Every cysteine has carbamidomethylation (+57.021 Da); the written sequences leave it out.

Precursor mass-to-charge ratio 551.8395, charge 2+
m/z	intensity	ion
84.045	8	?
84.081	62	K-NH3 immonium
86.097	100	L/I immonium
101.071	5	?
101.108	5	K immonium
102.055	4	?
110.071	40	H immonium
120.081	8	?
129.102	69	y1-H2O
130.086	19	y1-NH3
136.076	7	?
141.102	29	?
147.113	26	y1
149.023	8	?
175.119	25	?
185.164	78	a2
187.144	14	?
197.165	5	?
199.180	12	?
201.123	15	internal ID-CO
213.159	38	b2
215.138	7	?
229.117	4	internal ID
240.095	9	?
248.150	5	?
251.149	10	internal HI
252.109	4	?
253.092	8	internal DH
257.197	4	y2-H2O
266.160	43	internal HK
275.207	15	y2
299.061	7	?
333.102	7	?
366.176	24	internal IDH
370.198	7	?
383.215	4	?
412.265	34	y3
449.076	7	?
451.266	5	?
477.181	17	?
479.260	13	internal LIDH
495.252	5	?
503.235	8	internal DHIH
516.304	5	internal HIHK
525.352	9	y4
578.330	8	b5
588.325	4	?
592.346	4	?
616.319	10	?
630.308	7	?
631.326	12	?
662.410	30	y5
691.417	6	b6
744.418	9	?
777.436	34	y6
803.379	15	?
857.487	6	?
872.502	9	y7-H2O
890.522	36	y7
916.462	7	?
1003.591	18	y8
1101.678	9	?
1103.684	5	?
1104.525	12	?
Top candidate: VLIDHIHKK 0.99
Modifications: none
Elemental formula: C51H87N15O12
Monoisotopic mass: 1101.6659 Da
Backbone bonds with an ion: 8 of 8
Neutral mass: 1101.664 Da

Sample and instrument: Sampled organism(s): Schistosoma mansoni. Sample details: material: male posterior third (back end); time: adult, 45 days after mouse infection; sex: male. Enzymatic digestion was performed using trypsin.